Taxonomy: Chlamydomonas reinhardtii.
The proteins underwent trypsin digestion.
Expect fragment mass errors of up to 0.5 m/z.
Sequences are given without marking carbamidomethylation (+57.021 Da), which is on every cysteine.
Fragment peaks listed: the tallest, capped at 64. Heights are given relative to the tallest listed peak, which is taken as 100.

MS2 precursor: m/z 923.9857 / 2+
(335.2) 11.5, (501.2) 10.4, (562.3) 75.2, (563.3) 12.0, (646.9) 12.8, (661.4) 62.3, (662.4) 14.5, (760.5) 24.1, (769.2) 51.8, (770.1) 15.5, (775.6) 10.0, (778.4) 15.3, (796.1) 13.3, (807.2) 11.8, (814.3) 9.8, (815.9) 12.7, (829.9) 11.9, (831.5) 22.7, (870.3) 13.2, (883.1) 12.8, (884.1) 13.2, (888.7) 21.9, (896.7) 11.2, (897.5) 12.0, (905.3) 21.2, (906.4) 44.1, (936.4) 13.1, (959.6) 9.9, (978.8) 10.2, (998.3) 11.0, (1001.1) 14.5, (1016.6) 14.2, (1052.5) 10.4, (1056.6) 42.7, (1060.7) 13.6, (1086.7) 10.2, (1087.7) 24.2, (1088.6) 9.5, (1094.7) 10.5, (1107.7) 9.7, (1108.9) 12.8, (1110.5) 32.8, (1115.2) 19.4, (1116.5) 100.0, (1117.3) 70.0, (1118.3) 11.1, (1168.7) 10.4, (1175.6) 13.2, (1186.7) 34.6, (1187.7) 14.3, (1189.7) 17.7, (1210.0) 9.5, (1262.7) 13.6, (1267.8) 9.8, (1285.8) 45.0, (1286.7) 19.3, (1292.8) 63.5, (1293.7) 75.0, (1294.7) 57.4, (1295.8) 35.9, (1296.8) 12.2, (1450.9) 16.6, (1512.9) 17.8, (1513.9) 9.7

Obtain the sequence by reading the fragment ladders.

The precursor at m/z 923.9857, charge 2+, has a neutral mass of 1845.957 Da.

Series: y; read from: C-terminus; start: water plus a proton (19.018):
y2 335.2: +316.2 = a gap that may be C(+57.02) + R (this step gives no order)
y4 562.3: +227.1 = a gap that may be A + R, or K/Q + V, or L/I + N (this step gives no order)
y5 661.4: +99.1 = V
y6 760.5: +99.1 = V
y7 831.5: +71.0 = A
y8 959.6: +128.1 = K/Q
y9 1060.7: +101.1 = T
y10 1175.6: +114.9 = D
y11 1262.7: +87.1 = S
y13 1450.9: +188.2 = a gap that may be G + M, or S + T (this step gives no order)
The gap from the last y ion to the whole peptide (MH+) is 396.1, which corresponds to residues left unassigned

Here is the b series, read from the N-terminus and starting from a proton (1.007):
b? 888.7: +887.7 = residues left unassigned
b? 1016.6: +127.9 = K/Q
b? 1087.7: +71.1 = A
b? 1186.7: +99.0 = V
b? 1285.8: +99.1 = V
b? 1512.9: +227.1 = a gap that may be A + R, or K/Q + V, or L/I + N (this step gives no order)
Going from the last b ion to the whole peptide (MH+ minus water): 316.1 = a gap that may be C(+57.02) + R (this step gives no order)

So far the sequence reads (396.1 Da)(188.2 Da)SDT(K/Q)AVV(227.1 Da)(316.2 Da), with masses in place of the unread parts.

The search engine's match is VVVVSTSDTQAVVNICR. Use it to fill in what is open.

396.1 Da is VVVV, whose residues add up to 396.274.
188.2 Da is ST, whose residues add up to 188.080.
227.1 Da is NI, whose residues add up to 227.127.
316.2 Da is C[+57.0215]R, whose residues add up to 316.132.
Calculated mass 1845.962 Da; observed 1845.957 Da.

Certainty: near certain, 99%
Fragment ions:
mz,ion
562.3,y_4+
661.4,y_5+
1285.8,b_13+
1186.7,b_12+
1087.7,b_11+
760.5,y_6+
831.5,y_7+
888.7,b_9+
1286.7,b_13+ isotope
1512.9,b_15+
1450.9,y_13+
662.4,y_5+ isotope
1187.7,b_12+ isotope
1016.6,b_10+
1060.7,y_9+
1262.7,y_11+
1175.6,y_10+
563.3,y_4+ isotope
335.2,y_2+
1168.7,b_12-H2O+
775.6,y_14++
959.6,y_8+
1267.8,b_13-H2O+
1513.9,b_15+ isotope
1088.6,b_11+ isotope